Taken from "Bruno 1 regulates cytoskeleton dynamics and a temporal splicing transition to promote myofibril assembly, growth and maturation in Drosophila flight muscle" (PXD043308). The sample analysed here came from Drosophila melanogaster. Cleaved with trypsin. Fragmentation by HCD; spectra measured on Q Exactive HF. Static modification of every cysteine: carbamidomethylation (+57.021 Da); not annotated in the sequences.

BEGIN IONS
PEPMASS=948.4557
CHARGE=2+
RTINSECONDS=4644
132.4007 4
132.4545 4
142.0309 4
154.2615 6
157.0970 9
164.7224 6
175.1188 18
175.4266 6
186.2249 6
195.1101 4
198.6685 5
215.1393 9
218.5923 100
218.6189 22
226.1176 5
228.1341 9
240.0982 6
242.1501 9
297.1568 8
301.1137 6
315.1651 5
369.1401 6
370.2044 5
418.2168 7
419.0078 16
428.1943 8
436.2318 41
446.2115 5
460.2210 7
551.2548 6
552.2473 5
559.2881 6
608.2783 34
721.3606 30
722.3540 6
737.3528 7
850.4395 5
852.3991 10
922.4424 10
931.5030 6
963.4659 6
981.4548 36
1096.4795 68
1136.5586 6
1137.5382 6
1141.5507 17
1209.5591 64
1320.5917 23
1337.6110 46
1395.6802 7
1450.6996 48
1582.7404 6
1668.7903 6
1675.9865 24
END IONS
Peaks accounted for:
y1 +R 175.1188
y3 +FN 436.2318
y4 +D 551.2548
y5 +G 608.2783
y6 +L 721.3606
y7 +M 852.3991
y8 +E 981.4548
y9 +D 1096.4795
y10 +I 1209.5591
y11 +Q 1337.6110
y12 +L 1450.6996
y14 +SM 1668.7903
b2 +GV 157.0970
b3 +A 228.1341
b4 +S 315.1651
b5 +M 446.2115
b6 +L 559.2881
y3-H2O 418.2168
y11-NH3 1320.5917
b4-H2O 297.1568
b5-H2O 428.1943
internal-LQ 242.1501
internal-SMLQ 460.2210
Plausible peptides:
- GVASMLQIDEMLGDFNR [99%]
Molecular formula: C80H130N22O27S2 | Share of listed intensity explained: 60% | Bond coverage: 14 of 16 | From protein: Signal peptidase complex catalytic subunit SEC11 (twr, Q3YMT4) | Residues: 2-18 | Residues whose order the peaks leave open: G1-V2, F15-N16